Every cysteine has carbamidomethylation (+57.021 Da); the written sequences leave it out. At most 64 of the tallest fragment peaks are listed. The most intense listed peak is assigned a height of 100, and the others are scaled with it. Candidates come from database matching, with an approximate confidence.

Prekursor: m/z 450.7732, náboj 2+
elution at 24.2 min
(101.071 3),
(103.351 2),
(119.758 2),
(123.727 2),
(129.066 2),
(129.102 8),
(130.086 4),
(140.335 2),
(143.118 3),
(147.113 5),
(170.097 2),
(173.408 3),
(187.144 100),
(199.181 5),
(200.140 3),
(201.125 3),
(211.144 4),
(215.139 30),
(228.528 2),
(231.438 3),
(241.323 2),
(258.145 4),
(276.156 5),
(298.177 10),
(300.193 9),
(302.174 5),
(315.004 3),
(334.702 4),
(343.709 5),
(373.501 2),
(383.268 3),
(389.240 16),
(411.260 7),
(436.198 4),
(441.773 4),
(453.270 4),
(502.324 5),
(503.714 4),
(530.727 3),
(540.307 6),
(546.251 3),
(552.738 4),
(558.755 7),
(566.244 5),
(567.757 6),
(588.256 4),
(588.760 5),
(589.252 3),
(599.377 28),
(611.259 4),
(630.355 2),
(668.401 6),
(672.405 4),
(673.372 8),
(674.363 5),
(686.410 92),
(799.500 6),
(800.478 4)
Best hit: TLSPIIEK
Conf.: 0.99
Not ruled out: -
Mods: none
Elemental formula: C41H73N9O13
Calculated mass: 899.5328 Da
Precursor error: -1.0 ppm
Intensity explained: 75%
Backbone bonds with an ion: 7 of 7
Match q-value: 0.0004
From protein: Thioredoxin (trxA1, A0A0D8FWZ9)
Location: 37-44
Measured neutral mass: 899.532 Da
Residues the ladder does not order: none
Peak annotations: 187.144 = a2 | 686.410 = y6 | 215.139 = b2 | 599.377 = y5 | 389.240 = y3 | 298.177 = internal-LSP | 300.193 = y5(2+) | 129.102 = y1-H2O | 411.260 = internal-LSPI | 668.401 = y6-H2O | 799.500 = y7 | 302.174 = b3 | 276.156 = y2 | 343.709 = y6(2+) | 502.324 = y4 | 147.113 = y1 | 211.144 = internal-PI | 258.145 = y2-H2O | 453.270 = internal-PIIE | 334.702 = y6-H2O(2+) | 441.773 = prec-H2O(2+) | 130.086 = y1-NH3 | 201.125 = internal-LS

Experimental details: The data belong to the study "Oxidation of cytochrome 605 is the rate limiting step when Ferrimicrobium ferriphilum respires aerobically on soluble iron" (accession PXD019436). Organism(s): Ferrimicrobium acidiphilum DSM 19497. Experimental condition: strain: DSM 19497; material: cells. The sample was digested using trypsin. Mass spectrometer Orbitrap Fusion, fragmentation HCD.